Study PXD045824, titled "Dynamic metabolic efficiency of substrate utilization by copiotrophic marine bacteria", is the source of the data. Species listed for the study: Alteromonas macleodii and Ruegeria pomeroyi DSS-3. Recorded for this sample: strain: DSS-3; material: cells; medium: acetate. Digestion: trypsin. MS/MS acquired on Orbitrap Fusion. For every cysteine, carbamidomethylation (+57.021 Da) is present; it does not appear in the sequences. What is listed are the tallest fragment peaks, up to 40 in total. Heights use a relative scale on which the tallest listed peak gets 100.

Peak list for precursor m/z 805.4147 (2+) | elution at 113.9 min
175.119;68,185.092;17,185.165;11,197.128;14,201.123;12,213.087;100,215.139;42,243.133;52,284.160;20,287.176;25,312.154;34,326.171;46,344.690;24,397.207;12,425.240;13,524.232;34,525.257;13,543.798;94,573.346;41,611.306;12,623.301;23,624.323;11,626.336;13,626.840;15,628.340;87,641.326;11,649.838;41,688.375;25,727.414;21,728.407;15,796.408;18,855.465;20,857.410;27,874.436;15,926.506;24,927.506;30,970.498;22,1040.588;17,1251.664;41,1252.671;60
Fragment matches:
- 175.119: y1
- 573.346: y4
- 688.375: y5
- 874.436: y7
- 543.798: y9 2+
- 649.838: y11 2+
- 312.154: b3
- 524.232: b5
- 623.301: b6
- 857.410: y7-NH3
- 970.498: y8-NH3
- 641.326: y11-NH3 2+
- 284.160: a3
- 796.408: p-H2O 2+
- 326.171: int LPD
- 425.240: int LPDV
- 611.306: int PDVIAD
Proposed peptides:
  [Gln->pyro-Glu]-QSLPDVIADDIRER (prob. 99%)
Modifications: cyclisation to pyroglutamate on the N-terminus | Molecular formula: C68H112N20O25 | Calculated monoisotopic mass: 1608.8107 Da | Precursor mass error: +2.5 ppm | Share of listed intensity explained: 44% | Bond coverage: 7 of 13 | Source protein: Transcriptional regulator, GntR family (SPOA0261, Q5LKW8) | Residues: 10-23 | Species: Ruegeria pomeroyi
Probable co-eluting peptide: ELLPDLAQVPGALDR [z=2] - b2 243.133, y6 628.340, y8 855.465, y9 926.506, y12 1251.664